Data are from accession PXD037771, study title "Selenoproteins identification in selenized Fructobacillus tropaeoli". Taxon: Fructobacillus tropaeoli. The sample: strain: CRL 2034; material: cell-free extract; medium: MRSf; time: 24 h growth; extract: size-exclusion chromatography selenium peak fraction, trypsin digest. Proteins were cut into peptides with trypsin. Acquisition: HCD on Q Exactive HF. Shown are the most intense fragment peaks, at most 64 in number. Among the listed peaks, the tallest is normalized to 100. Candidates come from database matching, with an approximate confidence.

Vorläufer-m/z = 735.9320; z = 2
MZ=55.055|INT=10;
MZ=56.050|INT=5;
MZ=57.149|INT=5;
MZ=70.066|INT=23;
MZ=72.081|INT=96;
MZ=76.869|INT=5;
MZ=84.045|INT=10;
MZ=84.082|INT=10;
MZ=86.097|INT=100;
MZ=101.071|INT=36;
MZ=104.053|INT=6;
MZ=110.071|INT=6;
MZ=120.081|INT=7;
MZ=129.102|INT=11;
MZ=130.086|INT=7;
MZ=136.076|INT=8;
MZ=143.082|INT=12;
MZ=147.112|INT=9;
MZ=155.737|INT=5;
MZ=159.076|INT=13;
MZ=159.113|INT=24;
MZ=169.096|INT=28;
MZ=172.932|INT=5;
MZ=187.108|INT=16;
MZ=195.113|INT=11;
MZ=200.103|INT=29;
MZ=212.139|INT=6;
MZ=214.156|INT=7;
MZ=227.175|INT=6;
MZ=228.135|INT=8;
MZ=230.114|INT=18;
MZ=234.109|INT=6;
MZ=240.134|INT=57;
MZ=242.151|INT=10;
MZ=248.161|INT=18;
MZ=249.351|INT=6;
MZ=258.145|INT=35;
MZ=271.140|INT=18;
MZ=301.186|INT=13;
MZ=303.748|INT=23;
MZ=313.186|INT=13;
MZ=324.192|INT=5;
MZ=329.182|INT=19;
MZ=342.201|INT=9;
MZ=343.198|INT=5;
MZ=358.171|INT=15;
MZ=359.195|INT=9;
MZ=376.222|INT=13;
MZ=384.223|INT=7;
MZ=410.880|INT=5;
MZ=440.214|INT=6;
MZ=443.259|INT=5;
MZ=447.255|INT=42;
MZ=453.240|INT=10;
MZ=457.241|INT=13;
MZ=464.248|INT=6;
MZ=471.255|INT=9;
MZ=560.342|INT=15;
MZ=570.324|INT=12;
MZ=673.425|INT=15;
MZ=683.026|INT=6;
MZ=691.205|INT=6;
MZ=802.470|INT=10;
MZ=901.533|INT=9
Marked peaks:
147.112  y1
248.161  y2
376.222  y3
447.255  y4
560.342  y5
673.425  y6
802.470  y7
901.533  y8
187.108  b2
258.145  b3
329.182  b4
457.241  b5
570.324  b6
129.102  y1-H2O
130.086  y1-NH3
359.195  y3-NH3
169.096  b2-H2O
240.134  b3-H2O
440.214  b5-NH3
159.113  a2
301.186  a4
143.082  internal AA
159.076  internal SA
200.103  internal AQ
214.156  internal QL-CO
227.175  internal II
230.114  internal QT
242.151  internal QL
271.140  internal AAQ
313.186  internal AQL
324.192  internal LVE-H2O
342.201  internal LVE
358.171  internal SAAQ
384.223  internal AAQL
72.081  Imm-V
84.045  Imm-E-H2O
84.082  Imm-K-NH3
86.097  Imm-L/I
101.071  Imm-Q
Call: VSAAQLVEIIAQTK
Probability: 99%
Other possibilities: none in contention
Modifications: none
Molecular formula: C65H115N17O21
Monoisotopic mass: 1469.8453 Da
Share of listed intensity explained: 80%
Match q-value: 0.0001
Stretches of unproven order: V1-S2